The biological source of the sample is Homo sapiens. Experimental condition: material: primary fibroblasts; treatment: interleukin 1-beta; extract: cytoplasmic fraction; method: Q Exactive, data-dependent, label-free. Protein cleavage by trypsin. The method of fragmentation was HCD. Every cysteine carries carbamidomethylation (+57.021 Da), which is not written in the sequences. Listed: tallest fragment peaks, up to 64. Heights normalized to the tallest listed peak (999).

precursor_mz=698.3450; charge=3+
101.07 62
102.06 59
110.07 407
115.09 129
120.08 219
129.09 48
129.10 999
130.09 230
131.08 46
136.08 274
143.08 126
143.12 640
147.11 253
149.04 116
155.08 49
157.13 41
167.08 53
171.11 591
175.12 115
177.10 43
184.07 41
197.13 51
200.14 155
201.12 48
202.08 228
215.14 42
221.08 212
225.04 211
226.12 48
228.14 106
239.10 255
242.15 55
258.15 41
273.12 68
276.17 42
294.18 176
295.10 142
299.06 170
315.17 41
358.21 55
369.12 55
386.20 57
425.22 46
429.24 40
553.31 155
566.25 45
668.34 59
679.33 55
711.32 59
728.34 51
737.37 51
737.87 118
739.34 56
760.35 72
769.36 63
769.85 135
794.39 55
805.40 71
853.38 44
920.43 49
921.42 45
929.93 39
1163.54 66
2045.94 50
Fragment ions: 147.11 -> y1+ +K; 294.18 -> y2+ +F; 425.22 -> y3+ +M; 553.31 -> y4+ +K; 668.34 -> y5+ +D; 805.40 -> y6+ +H; 920.43 -> y7+ +D; 1163.54 -> y9+ +KD; 769.36 -> y12++ +VQM(ox); 171.11 -> b2+ +VA; 242.15 -> b3+ +A; 129.10 -> y1-H2O+; 130.09 -> y1-NH3+; 276.17 -> y2-H2O+; 711.32 -> y11-NH3++; 760.35 -> y12-H2O++; 143.12 -> a2+; 273.12 -> internal ASN; 315.17 -> internal SNI; 386.20 -> internal ASNI; 101.07 -> Imm-Q; 110.07 -> Imm-H; 120.08 -> Imm-F
Best candidate: VAASNIVQM(ox)KDDHDKMFK
Match confidence: very strong
PTMs: oxidation on M9
Calculated mass: 2092.0081 Da
Taxon: Homo sapiens
Precursor neutral mass: 2092.013 Da